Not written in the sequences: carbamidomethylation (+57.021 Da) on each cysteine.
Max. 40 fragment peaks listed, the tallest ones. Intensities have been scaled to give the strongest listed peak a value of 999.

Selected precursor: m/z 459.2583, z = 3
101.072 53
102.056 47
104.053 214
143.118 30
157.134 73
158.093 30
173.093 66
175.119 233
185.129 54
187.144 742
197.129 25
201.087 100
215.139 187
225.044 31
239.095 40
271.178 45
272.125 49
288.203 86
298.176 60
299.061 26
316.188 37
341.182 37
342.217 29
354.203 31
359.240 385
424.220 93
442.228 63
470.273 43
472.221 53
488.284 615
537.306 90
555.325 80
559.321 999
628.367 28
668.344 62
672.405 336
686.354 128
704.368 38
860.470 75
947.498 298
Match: TLTLSGMLAEAIR
Confidence in the match: 99%
Molecular formula: C59H106N16O19S; Calculated monoisotopic mass: 1374.7541 Da; Precursor error: -0.7 ppm; Bond coverage: 10 of 12; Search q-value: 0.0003; Protein: Ribose-phosphate pyrophosphokinase (prs, A0A0P8J226); Precursor neutral mass: 1374.753 Da
Fragment assignments:
101.072 53 ?
102.056 47 imm E
104.053 214 imm M
143.118 30 ?
157.134 73 int. LA-CO
158.093 30 y1-NH3
173.093 66 int. AE-CO
175.119 233 y1
185.129 54 int. LA
187.144 742 a2
197.129 25 b2-H2O
201.087 100 int. AE
215.139 187 b2
225.044 31 ?
239.095 40 ?
271.178 45 y2-NH3
272.125 49 int. AEA
288.203 86 y2
298.176 60 b3-H2O
299.061 26 ?
316.188 37 b3
341.182 37 ?
342.217 29 y3-NH3
354.203 31 ?
359.240 385 y3
424.220 93 ?
442.228 63 ?
470.273 43 y4-H2O
472.221 53 ?
488.284 615 y4
537.306 90 ?
555.325 80 ?
559.321 999 y5
628.367 28 ?
668.344 62 ?
672.405 336 y6
686.354 128 b7-H2O
704.368 38 b7
860.470 75 y8
947.498 298 y9

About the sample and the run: The sample under study is from Enterobacter cloacae. Recorded for this sample: strain: ATCC 23355; material: cell lysate; extract: streptavidin enrichment of click-labelled proteins. Digest: trypsin. Acquisition was done on Q Exactive Plus. Peaks come from MaxQuant's processed lists, in which most multiply charged fragments are given as 1+.